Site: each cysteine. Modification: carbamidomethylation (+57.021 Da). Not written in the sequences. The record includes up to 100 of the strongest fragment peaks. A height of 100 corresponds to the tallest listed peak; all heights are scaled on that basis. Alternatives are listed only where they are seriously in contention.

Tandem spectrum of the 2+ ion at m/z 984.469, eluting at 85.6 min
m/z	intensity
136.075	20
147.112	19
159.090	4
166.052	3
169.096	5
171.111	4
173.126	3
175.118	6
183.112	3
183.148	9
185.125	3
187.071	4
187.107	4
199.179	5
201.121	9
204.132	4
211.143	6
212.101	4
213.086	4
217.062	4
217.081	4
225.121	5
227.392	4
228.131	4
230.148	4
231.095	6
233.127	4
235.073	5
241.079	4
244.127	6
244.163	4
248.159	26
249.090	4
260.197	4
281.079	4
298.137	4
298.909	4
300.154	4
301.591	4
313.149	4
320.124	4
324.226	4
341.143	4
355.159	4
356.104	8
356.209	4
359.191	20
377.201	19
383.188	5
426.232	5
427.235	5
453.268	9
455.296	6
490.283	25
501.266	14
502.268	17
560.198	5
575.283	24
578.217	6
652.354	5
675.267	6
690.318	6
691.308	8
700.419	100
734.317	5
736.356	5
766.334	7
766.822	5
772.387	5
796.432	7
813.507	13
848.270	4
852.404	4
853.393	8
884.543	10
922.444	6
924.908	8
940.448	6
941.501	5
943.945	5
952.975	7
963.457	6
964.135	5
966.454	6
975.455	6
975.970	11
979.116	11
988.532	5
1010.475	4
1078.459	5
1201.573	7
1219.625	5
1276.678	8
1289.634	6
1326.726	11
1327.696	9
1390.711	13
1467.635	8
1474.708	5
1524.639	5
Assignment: LSDDM(ox)GGGSM(ox)TALPIIETK
Certainty: 99%
Next best: none
Modified residues: oxidation on M5 and oxidation on M10
Elemental formula: C81H138N20O32S2
Backbone bonds with an ion: 10 of 18
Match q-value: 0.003
Peak labels:
- 147.112: y1
- 173.126: a2
- 183.112: b2-H2O
- 201.121: b2
- 230.148: y2-H2O
- 248.159: y2
- 298.137: b3-H2O
- 320.124: int. M(ox)TA
- 324.226: int. LPI
- 359.191: y3-H2O
- 377.201: y3
- 453.268: int. PIIE
- 490.283: y4
- 560.198: b5-H2O
- 578.217: b5
- 700.419: y6
- 813.507: y7
- 884.543: y8
- 975.455: precursor-H2O++
- 1276.678: y12
- 1326.726: y14-CH4SO
- 1390.711: y14

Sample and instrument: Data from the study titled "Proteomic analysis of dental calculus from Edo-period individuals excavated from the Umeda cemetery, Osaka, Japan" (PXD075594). Recorded for this sample: organism: Homo sapiens; material: dental calculus (archaeological). Enzyme used for proteolysis: trypsin. These are HCD spectra acquired on Q Exactive Plus.